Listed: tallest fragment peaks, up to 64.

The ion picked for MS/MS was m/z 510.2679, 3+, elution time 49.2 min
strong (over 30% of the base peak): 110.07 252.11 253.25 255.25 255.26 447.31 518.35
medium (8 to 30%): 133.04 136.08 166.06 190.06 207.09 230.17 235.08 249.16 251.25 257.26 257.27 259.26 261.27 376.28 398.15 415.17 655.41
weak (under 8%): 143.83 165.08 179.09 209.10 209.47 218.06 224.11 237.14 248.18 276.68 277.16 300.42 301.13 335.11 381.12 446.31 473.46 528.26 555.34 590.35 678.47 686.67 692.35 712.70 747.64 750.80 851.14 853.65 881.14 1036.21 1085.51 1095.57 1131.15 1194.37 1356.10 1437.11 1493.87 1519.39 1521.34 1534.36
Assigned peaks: 376.28 = y1, 447.31 = y2, 518.35 = y3, 655.41 = y4, 252.11 = b2, 415.17 = b3, 528.26 = b4, 235.08 = b2-NH3, 398.15 = b3-NH3, 224.11 = a2, 209.10 = int(HA), 237.14 = int(VH), 249.16 = int(YL-CO), 277.16 = int(YL), 301.13 = int(HY), 110.07 = imm H, 133.04 = imm C(cam), 136.08 = imm Y, 230.17 = cleaved tag
Top candidate: NHYLC(+57.02)SVHAAK(+229.16)
P(correct): 99%
Alternative assignments: none
Chemical formula: C64[13C]4H106N19[15N]O18S | Theoretical neutral mass: 1527.7819 Da | Observed mass: 1527.782 Da | Residues whose order the peaks leave open: N1-H2, C5-V7

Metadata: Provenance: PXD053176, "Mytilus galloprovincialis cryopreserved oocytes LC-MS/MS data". The analysed material came from Mytilus galloprovincialis. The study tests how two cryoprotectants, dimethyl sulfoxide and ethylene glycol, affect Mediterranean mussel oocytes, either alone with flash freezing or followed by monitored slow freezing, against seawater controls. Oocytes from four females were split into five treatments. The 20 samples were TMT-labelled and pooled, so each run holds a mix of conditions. Experimental condition: material: oocytes; multiplexed conditions: seawater control, DMSO 1.5 M, ethylene glycol 1.5 M, each cryoprotectant with flash freezing or monitored slow freezing; fraction: 6. Enzymatic digestion was performed using trypsin. The spectra were recorded on LTQ Orbitrap Elite.